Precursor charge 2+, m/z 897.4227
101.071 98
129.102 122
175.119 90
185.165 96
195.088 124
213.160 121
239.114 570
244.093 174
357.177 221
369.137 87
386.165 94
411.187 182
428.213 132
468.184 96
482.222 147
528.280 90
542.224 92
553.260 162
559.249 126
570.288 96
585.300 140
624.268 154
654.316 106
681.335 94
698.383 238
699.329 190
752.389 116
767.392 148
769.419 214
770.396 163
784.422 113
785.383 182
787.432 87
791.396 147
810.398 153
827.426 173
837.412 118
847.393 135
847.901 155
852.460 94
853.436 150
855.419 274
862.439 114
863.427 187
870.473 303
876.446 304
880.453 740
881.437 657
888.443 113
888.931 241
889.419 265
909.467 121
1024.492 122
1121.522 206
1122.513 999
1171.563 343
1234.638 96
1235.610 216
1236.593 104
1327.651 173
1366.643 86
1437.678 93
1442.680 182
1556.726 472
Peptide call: QDIAMLPAGN[Deamidated]DYSQAAK
Estimated probability: 0.60
Could also be: QDIAMLPAGNDYSQ[Deamidated]AAK (0.05)
Localization is not certain.
Marked peaks, taking the likeliest candidate: 1122.513 y11; 357.177 b3; 1235.610 y12; 411.187 b4-17; 244.093 b2; 428.213 b4; 559.249 b5; 129.102 y1-18; 654.316 b6-18; 101.071 a1; 1437.678 y14; 542.224 b5-17; 1366.643 y13

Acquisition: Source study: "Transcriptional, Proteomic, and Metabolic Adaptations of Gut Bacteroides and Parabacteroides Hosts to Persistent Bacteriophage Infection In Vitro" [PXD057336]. The proteins were cleaved with trypsin. Spectra from Orbitrap Exploris 480, fragmentation method HCD.